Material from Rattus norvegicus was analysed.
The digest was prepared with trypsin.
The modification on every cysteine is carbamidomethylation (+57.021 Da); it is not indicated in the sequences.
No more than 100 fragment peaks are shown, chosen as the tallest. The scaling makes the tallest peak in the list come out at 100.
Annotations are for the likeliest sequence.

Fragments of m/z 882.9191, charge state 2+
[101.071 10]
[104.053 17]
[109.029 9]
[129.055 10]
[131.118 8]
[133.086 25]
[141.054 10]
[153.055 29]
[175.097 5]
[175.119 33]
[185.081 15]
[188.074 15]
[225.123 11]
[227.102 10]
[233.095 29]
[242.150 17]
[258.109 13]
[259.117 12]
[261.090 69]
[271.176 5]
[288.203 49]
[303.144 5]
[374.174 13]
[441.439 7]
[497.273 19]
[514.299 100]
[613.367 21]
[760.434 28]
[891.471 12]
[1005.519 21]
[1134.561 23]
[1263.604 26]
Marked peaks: 175.119 y1, 288.203 y2, 514.299 y4, 613.367 y5, 760.434 y6, 891.471 y7, 1005.519 y8, 1134.561 y9, 1263.604 y10, 261.090 b2, 374.174 b3, 271.176 y2-NH3, 497.273 y4-NH3, 233.095 a2, 227.102 internal PE, 242.150 internal LQ, 258.109 internal QE, 101.071 imm(Q), 104.053 imm(M)
Candidate peptides:
#1 MELQEENMFVPEIR, 0.99
Precursor error: +0.8 ppm | Share of listed intensity explained: 76% | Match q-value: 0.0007 | Protein: Lipocalin 13 (Obp2a, A6JTA2) | Protein positions: 155-168 | Precursor neutral mass: 1763.824 Da